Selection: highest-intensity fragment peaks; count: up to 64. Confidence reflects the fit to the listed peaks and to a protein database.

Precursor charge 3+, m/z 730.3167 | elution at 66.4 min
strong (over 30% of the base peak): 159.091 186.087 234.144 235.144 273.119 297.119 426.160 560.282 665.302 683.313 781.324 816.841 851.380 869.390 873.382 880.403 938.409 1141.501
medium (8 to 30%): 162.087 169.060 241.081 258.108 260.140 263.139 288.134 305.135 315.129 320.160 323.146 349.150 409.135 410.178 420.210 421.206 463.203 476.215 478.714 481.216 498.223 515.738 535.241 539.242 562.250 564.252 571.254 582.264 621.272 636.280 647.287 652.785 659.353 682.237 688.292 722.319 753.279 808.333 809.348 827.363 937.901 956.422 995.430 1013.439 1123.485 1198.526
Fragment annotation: {"234.144": "y2", "420.210": "y4", "535.241": "y5", "636.280": "y6", "880.403": "y8", "688.292": "y12^2", "781.324": "y14^2", "816.841": "y15^2", "873.382": "y16^2", "937.901": "y17^2", "315.129": "b3", "808.333": "y15-NH3^2", "169.060": "b2-H2O", "297.119": "b3-H2O", "426.160": "b4-H2O", "539.242": "b5-H2O", "258.108": "int AGE"}
Shortlist: {"EGQELAGEDENHPFTDGESK": "very strong, 99%"}
PTMs: none; Mass error: +4.1 ppm; Measured neutral mass: 2187.928 Da

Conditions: The analysed material came from Arabidopsis thaliana. Recorded for this sample: material: seedlings; time: 8 days growth, 6 h biotin labelling; medium: liquid medium; extract: streptavidin-purified biotinylated proteins, on-bead trypsin digest. The enzyme used for digestion was trypsin. Source instrument: Q Exactive Plus.